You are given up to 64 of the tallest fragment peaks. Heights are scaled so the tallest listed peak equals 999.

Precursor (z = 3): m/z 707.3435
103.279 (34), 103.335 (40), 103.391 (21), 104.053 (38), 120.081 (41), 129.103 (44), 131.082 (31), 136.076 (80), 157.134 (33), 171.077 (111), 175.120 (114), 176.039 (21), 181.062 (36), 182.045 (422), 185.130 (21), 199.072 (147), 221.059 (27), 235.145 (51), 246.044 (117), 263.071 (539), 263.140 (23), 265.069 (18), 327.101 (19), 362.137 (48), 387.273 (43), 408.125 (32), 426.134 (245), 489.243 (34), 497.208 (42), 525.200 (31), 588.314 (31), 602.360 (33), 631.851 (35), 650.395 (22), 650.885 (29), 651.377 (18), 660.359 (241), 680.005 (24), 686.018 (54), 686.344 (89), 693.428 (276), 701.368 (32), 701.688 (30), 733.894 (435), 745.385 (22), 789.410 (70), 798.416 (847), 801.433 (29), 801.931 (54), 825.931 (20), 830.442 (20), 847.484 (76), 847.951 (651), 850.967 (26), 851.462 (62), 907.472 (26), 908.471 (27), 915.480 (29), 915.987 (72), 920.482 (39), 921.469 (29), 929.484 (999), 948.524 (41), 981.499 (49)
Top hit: DM[+15.9949]YVEFGGTRTPSFELVR
Match confidence: almost certain
Mods: oxidation on M2
Chemical formula: C94H142N24O30S
Mass error: +2.0 ppm
Explained intensity: 69%
Backbone bonds with an ion: 9 of 17
Measured neutral mass: 2119.009 Da
Stretches of unproven order: D1-M2, G8-R10, T11-E15, L16-V17
Annotation:
104.053 immonium M
120.081 immonium F
136.076 immonium Y
175.120 y1
199.072 b2-CH4SO
235.145 int. YV-CO
263.071 b2
263.140 int. YV
362.137 b3-CH4SO
387.273 y3
408.125 b3-H2O
426.134 b3
497.208 a4
525.200 b4
631.851 y11 2+
660.359 y12 2+
733.894 y13 2+
789.410 y14-H2O 2+
798.416 y14 2+
830.442 y7-NH3
847.951 y15 2+
920.482 y16-H2O 2+
929.484 y16 2+
948.524 y8

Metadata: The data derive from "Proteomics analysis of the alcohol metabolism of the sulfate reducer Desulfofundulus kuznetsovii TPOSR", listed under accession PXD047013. The sample comes from Desulfofundulus sp. TPOSR. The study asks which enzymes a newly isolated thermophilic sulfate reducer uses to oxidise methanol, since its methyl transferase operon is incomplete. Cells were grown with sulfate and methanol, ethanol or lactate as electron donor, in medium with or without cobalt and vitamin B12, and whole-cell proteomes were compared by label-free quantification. Recorded for this sample: strain: TPOSR (DSM 110707); genome: GCF_011393055.1; material: cells; treatment: lactate (20 mM) as electron donor; time: mid-exponential phase. The protease here was trypsin. The peptide ions were fragmented by HCD; the mass spectrometer was Orbitrap Exploris 480.